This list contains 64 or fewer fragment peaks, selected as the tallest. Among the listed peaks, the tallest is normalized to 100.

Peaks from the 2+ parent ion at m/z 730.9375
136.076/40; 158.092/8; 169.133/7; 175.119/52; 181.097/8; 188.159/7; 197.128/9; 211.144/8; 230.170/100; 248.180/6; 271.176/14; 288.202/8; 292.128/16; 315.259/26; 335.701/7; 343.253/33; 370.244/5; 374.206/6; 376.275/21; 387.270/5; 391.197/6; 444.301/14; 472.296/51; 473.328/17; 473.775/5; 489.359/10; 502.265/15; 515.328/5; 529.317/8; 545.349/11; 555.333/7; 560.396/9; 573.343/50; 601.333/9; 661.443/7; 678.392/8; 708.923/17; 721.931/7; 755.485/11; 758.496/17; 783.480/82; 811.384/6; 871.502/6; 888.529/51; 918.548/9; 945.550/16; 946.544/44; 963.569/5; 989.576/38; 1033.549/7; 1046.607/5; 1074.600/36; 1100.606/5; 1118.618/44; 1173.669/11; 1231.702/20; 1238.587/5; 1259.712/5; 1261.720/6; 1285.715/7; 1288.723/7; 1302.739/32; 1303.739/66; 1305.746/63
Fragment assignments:
y1+ +R 175.119
y2+ +L 288.202
y3+ +V 387.270
y4+ +Q 515.328
y5+ +Y 678.392
y7+ +PL 888.529
y8+ +T 989.576
y9+ +E 1118.618
b1+ +(+229.16)-L 343.253
b2+ +E 472.296
b3+ +T 573.343
b5+ +PL 783.480
b6+ +Y 946.544
b7+ +Q 1074.600
b8+ +V 1173.669
y1-NH3+ 158.092
y2-NH3+ 271.176
y3-NH3+ 370.244
y7-NH3+ 871.502
y9-H2O+ 1100.606
b3-H2O+ 555.333
a1+ 315.259
a2+ 444.301
a3+ 545.349
a5+ 755.485
a6+ 918.548
a7+ 1046.607
prec-H2O++ 721.931
int. PL 211.144
int. YQ 292.128
int. PLY 374.206
int. YQV 391.197
int. PLYQ 502.265
int. PLYQV 601.333
imm(Y) 136.076
whole tag 230.170
Leading candidate: (+229.16)-LETPLYQVLR
Assignment confidence: very strong
PTMs: a TMT 6/10/11-plex tag on the N-terminus
Molecular formula: C65[13C]4H114N15[15N]O18
Monoisotopic mass: 1459.8602 Da
Precursor error: +0.2 ppm
Cleavages seen: 8 of 9
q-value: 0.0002
Precursor neutral mass: 1459.860 Da
Order taken from the database: P4-L5

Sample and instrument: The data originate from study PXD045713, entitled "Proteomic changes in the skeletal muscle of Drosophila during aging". The origin of the sample is Drosophila melanogaster. Sample conditions: run type: fraction series; strain: w1118; material: thorax (skeletal muscle), male; mixed conditions: age 1 week and 8 weeks; fraction: 2. The digestion used trypsin. The mass spectrometer used was Orbitrap Fusion, with HCD as the fragmentation method.